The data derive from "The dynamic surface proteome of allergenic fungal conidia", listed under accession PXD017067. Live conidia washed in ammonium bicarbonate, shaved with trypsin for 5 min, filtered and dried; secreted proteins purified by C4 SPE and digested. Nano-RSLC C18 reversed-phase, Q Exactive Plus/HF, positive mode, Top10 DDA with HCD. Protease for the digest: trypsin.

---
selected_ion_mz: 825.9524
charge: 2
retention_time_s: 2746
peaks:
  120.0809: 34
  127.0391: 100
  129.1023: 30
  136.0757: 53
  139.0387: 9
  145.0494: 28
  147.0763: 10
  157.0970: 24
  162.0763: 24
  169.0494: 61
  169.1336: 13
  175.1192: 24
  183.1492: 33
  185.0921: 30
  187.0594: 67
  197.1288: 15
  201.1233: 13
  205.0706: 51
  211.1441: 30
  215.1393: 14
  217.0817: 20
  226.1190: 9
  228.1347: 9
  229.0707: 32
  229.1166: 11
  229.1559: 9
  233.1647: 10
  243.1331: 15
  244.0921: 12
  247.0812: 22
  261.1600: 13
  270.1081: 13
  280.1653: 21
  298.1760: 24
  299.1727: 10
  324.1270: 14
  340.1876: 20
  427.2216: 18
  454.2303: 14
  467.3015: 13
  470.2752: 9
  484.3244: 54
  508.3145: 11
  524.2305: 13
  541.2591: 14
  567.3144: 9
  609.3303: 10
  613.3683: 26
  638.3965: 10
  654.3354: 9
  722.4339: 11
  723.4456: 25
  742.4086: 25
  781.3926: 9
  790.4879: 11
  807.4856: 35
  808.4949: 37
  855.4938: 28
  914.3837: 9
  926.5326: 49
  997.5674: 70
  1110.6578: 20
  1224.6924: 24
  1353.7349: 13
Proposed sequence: SPLENLAAIEEPLVR
Reliability: probable, 90%
Modified residues: none | Theoretical neutral mass: 1649.8988 Da | Precursor error: -5.2 ppm | Neutral mass: 1649.890 Da | Cleavage: one end was not made by the enzyme
Identified fragments:
* 157.0970 = a2
* 175.1192 = y1
* 185.0921 = b2
* 280.1653 = b3-H2O
* 298.1760 = b3
* 299.1727 = int. NLA
* 340.1876 = int. PLE
* 427.2216 = b4
* 454.2303 = int. PLEN
* 467.3015 = y4-NH3
* 484.3244 = y4
* 524.2305 = b5-NH3
* 541.2591 = b5
* 567.3144 = int. PLENL
* 613.3683 = y5
* 742.4086 = y6
* 855.4938 = y7
* 926.5326 = y8
* 997.5674 = y9
* 1110.6578 = y10
* 1224.6924 = y11
* 1353.7349 = y12